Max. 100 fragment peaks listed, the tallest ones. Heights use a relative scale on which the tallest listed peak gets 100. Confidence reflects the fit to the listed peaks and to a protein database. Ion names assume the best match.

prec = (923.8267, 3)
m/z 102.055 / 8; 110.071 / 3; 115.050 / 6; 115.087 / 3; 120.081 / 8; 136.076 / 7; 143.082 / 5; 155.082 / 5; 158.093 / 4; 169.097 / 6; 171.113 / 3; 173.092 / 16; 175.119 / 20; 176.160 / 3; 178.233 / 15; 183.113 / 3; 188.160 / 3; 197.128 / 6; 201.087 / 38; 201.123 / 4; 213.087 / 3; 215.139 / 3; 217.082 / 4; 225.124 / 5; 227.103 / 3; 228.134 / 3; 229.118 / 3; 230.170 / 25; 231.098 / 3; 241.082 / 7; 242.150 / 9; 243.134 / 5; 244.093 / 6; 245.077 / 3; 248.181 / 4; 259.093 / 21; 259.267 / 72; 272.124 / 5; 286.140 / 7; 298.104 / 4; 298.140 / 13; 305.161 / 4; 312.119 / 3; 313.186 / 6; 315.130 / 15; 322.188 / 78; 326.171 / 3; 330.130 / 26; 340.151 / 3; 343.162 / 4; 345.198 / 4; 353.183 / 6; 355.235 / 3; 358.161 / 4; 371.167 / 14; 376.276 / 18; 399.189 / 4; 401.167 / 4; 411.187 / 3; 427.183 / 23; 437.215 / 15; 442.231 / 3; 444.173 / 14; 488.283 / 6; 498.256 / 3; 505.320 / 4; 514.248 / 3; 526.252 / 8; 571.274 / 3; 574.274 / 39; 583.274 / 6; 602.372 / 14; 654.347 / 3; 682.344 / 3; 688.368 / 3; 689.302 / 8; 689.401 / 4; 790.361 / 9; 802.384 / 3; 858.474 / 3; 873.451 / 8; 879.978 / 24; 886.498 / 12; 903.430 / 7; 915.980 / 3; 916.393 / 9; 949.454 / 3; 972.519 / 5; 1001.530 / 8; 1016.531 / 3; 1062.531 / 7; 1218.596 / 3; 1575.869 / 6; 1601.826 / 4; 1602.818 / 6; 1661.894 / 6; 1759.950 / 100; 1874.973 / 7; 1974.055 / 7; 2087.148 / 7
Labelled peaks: y1+ +R (175.119), y4+ +IAE (488.283), y6+ +AE (688.368), y8+ +VV (886.498), y9+ +D (1001.530), y13+ (1661.894), y14++ +P (879.978), b2+ +AE (201.087), b3+ +E (330.130), b6+ +LGA (571.274), y1-NH3+ (158.093), b3-H2O+ (312.119), a2+ (173.092), Imm-E (102.055), cleaved tag (230.170)
Best candidate: AEELGAIIVDPSK[+229.1629]TDDVVAEIAER (prob. 0.90)
PTMs: a TMT 6/10/11-plex tag on K13; Chemical formula: C117[13C]4H202N29[15N]O43; Bonds covered: 10 of 23; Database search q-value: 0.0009; Organism: Bacillus subtilis; Measured neutral mass: 2768.458 Da; Stretches of unproven order: A1-E2, L4-A6, I7-D10, S12-D15, A19-E20, I21-E23

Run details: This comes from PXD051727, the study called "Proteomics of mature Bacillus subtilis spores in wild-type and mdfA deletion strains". Species: Bacillus subtilis PY79. Experimental condition: strain: PY79; material: mature spores; extract: high pH reversed-phase peptide fraction; fraction: 1. Protein digestion was performed with trypsin. Mass spectrometer: Orbitrap Fusion.